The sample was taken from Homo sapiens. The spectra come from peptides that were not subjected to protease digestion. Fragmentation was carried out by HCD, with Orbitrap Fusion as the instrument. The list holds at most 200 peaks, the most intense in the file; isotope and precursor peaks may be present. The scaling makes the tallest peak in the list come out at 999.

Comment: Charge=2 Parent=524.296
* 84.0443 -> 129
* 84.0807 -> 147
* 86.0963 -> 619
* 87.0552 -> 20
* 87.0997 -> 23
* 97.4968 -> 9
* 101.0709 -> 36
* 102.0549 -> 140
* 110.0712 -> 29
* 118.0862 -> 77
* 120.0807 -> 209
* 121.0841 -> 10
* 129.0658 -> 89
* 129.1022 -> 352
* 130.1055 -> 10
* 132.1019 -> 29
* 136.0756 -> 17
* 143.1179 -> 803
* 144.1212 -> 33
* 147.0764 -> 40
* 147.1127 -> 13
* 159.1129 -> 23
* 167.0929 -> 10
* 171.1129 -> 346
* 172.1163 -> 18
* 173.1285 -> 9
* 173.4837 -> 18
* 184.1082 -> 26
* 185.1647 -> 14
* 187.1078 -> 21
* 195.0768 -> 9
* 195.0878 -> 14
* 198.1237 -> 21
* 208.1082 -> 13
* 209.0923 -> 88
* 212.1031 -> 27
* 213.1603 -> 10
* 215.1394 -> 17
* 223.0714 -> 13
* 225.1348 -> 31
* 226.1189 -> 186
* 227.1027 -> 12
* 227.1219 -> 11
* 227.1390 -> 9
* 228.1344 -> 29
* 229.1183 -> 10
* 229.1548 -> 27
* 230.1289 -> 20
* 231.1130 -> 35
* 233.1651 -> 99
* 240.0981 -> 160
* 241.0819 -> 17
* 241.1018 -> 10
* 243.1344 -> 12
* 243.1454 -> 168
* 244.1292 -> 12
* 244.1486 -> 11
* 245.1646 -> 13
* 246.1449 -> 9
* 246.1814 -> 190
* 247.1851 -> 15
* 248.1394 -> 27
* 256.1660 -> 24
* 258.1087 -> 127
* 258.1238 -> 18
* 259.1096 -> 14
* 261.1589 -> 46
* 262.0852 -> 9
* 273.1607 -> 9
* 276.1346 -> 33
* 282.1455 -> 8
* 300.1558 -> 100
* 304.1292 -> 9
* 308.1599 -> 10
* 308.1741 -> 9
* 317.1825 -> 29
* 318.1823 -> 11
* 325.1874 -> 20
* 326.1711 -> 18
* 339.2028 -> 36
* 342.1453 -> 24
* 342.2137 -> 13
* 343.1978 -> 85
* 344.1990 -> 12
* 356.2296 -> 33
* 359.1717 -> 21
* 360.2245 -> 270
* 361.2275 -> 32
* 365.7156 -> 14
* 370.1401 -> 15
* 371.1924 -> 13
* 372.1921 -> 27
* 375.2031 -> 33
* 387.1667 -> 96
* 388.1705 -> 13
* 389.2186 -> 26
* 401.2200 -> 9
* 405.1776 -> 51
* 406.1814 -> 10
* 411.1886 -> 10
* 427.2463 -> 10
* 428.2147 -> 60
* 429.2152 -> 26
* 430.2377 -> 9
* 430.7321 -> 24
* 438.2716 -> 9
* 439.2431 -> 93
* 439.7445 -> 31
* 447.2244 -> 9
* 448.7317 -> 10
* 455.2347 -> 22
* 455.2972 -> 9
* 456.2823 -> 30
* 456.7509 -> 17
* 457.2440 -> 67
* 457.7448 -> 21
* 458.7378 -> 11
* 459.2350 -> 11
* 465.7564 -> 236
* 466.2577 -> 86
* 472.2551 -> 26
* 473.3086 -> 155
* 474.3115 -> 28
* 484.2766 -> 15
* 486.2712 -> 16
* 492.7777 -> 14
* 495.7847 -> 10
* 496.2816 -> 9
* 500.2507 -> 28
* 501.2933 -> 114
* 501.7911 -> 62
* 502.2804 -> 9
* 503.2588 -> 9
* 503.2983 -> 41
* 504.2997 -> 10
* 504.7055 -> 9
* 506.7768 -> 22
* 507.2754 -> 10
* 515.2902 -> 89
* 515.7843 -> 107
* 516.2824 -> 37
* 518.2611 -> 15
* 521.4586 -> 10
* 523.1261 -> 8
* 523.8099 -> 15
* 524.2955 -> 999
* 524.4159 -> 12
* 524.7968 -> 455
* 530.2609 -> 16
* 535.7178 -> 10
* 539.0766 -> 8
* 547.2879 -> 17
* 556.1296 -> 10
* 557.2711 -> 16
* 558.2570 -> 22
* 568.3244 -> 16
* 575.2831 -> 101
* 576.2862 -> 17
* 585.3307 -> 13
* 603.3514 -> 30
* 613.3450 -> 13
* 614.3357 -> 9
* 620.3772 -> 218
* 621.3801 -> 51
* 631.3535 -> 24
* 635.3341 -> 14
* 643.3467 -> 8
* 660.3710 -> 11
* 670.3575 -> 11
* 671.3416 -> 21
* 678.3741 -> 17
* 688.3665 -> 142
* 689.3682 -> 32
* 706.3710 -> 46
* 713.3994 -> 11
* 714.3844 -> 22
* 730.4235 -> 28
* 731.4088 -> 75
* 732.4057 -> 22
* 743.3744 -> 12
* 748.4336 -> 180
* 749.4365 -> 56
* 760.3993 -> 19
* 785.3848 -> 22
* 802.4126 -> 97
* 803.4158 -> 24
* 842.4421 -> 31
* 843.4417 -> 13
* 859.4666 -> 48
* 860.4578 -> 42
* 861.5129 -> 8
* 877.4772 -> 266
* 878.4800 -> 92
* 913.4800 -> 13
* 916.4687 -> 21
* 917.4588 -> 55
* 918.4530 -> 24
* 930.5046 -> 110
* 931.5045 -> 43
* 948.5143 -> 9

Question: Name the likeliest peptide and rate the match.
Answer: GLEQFINKV (confident, 99%)

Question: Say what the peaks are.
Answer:
* 118.0862 = y1 +V
* 246.1814 = y2 +K
* 360.2245 = y3 +N
* 473.3086 = y4 +I
* 620.3772 = y5 +F
* 748.4336 = y6 +Q
* 877.4772 = y7 +E
* 439.2431 = y7++
* 495.7847 = y8++ +L
* 171.1129 = b2 +GL
* 300.1558 = b3 +E
* 428.2147 = b4 +Q
* 575.2831 = b5 +F
* 688.3665 = b6 +I
* 802.4126 = b7 +N
* 930.5046 = b8 +K
* 465.7564 = b8++
* 229.1548 = y2-NH3
* 342.2137 = y3-H2O
* 343.1978 = y3-NH3
* 455.2972 = y4-H2O
* 456.2823 = y4-NH3
* 603.3514 = y5-NH3
* 731.4088 = y6-NH3
* 859.4666 = y7-H2O
* 860.4578 = y7-NH3
* 430.2377 = y7-H2O++
* 430.7321 = y7-NH3++
* 282.1455 = b3-H2O
* 411.1886 = b4-NH3
* 557.2711 = b5-H2O
* 558.2570 = b5-NH3
* 670.3575 = b6-H2O
* 671.3416 = b6-NH3
* 785.3848 = b7-NH3
* 913.4800 = b8-NH3
* 456.7509 = b8-H2O++
* 457.2440 = b8-NH3++
* 143.1179 = a2
* 547.2879 = a5
* 660.3710 = a6
* 515.2902 = p-H2O++
* 515.7843 = p-NH3++
* 524.2955 = p++
* 215.1394 = LE-CO internal
* 228.1344 = IN internal
* 233.1651 = FI-CO internal
* 240.0981 = EQ-H2O internal
* 243.1344 = LE internal
* 243.1454 = NK internal
* 248.1394 = QF-CO internal
* 258.1087 = EQ internal
* 261.1589 = FI internal
* 276.1346 = QF internal
* 356.2296 = INK internal
* 371.1924 = LEQ internal
* 375.2031 = FIN internal
* 387.1667 = EQF-H2O internal
* 389.2186 = QFI internal
* 405.1776 = EQF internal
* 503.2588 = QFIN internal
* 503.2983 = FINK internal
* 518.2611 = LEQF internal
* 84.0443 = imm(E-H2O)
* 84.0807 = imm(K-NH3)
* 86.0963 = imm(L/I)
* 87.0552 = imm(N)
* 101.0709 = imm(Q)
* 102.0549 = imm(E)
* 120.0807 = imm(F)
* 87.0997 = imm(L/I) isotope
* 121.0841 = imm(F) isotope
* 144.1212 = a2 isotope
* 172.1163 = b2 isotope
* 241.1018 = EQ-H2O internal isotope
* 244.1486 = NK internal isotope
* 247.1851 = y2 isotope
* 259.1096 = EQ internal isotope
* 344.1990 = y3-NH3 isotope
* 361.2275 = y3 isotope
* 388.1705 = EQF-H2O internal isotope
* 406.1814 = EQF internal isotope
* 429.2152 = b4 isotope
* 439.7445 = y7++ isotope
* 457.7448 = b8-NH3++ isotope
* 466.2577 = b8++ isotope
* 474.3115 = y4 isotope
* 496.2816 = y8++ isotope
* 504.2997 = FINK internal isotope
* 516.2824 = p-NH3++ isotope
* 524.7968 = p++ isotope
* 576.2862 = b5 isotope
* 621.3801 = y5 isotope
* 689.3682 = b6 isotope
* 732.4057 = y6-NH3 isotope
* 749.4365 = y6 isotope
* 803.4158 = b7 isotope
* 878.4800 = y7 isotope
* 931.5045 = b8 isotope

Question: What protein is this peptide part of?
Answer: Sorting nexin-3 (SNX3, O60493), residues 121 to 129.

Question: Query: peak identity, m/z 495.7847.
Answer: You are looking at y8++ at m/z 495.7847, which corresponds to the last 8 residues (LEQFINKV), charge 2+.

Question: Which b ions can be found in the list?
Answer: b2, b3, b4, b5, b6, b7 and b8.